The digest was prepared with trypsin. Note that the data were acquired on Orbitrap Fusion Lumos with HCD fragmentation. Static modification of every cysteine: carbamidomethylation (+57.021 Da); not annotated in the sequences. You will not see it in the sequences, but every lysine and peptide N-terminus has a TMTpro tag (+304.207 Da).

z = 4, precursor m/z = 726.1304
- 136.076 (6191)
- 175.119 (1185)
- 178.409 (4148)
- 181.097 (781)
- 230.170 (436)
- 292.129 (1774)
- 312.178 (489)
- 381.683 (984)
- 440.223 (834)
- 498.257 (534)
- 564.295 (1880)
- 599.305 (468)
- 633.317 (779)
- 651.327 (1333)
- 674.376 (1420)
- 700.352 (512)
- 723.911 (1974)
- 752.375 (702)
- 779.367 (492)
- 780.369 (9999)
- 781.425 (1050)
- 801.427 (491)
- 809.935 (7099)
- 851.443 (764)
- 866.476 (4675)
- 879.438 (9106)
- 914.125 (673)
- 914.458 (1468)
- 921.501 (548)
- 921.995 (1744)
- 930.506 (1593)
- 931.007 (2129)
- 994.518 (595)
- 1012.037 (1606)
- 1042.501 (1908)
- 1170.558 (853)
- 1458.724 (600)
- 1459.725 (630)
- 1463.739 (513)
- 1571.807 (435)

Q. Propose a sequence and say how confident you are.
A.
* SGDSEVYQLGDVSQKTTWHR, probability 99%

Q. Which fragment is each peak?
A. y1 175.119, y2 312.178, y3 498.257, y4 599.305, y5 700.352, y8++ 674.376, y9++ 723.911, y10++ 781.425, y11++ 809.935, y12++ 866.476, y13++ 930.506, y14++ 1012.037, b3 564.295, b4 651.327, b5 780.369, b6 879.438, b7 1042.501, b8 1170.558, y11-NH3++ 801.427, y13-H2O++ 921.501, y13-NH3++ 921.995, b4-H2O 633.317, a5 752.375, a6 851.443, int YQ 292.129, immonium Y 136.076, y13++ M+1 931.007

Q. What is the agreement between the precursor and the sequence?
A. Referenced to the computed m/z of 726.1301, the error is +0.4 ppm.